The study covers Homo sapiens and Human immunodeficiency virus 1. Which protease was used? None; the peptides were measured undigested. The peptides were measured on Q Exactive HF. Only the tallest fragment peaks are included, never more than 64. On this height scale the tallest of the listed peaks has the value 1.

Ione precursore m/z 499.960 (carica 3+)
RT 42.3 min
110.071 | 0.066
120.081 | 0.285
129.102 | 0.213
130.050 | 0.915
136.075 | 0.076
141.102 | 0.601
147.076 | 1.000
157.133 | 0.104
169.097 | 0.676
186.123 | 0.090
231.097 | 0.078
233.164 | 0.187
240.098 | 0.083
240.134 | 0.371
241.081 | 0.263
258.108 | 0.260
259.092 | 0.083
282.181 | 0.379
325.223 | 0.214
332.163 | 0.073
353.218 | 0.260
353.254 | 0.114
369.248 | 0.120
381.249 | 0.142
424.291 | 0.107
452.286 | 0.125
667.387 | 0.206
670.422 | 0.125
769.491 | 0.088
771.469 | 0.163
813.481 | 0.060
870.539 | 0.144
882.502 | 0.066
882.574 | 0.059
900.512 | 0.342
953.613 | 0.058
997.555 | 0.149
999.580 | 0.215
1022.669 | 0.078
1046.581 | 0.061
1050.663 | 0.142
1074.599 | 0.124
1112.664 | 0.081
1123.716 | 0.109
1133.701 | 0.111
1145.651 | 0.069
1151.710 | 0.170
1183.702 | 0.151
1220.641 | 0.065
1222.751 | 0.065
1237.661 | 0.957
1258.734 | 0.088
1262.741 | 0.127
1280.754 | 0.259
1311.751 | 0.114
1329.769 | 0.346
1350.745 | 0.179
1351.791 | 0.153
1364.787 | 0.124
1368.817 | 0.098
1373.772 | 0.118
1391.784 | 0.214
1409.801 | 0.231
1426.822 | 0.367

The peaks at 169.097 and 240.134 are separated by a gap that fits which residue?
The step is 71.037; alanine (A) has residue mass 71.037 and matches it.

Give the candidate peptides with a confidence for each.
APALVSKKLNVTEQ
Chance of being right: 0.99

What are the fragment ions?
| m/z | ion |
|---|---|
| 147.076 | y(1) |
| 1046.581 | y(9) |
| 1145.651 | y(10) |
| 1258.734 | y(11) |
| 1329.769 | y(12) |
| 1426.822 | y(13) |
| 169.097 | b(2) |
| 240.134 | b(3) |
| 353.218 | b(4) |
| 452.286 | b(5) |
| 1222.751 | b(12) |
| 1351.791 | b(13) |
| 130.050 | y(1)-NH3 |
| 258.108 | y(2)-H2O |
| 259.092 | y(2)-NH3 |
| 1311.751 | y(12)-H2O |
| 1409.801 | y(13)-NH3 |
| 667.387 | b(13)-H2O++ |
| 141.102 | a(2) |
| 325.223 | a(4) |
| 424.291 | a(5) |
| 231.097 | int TE |
| 282.181 | int PAL |
| 381.249 | int PALV |

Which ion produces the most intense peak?
It is y(1) at m/z 147.076: the last residue (Q), charge 1+.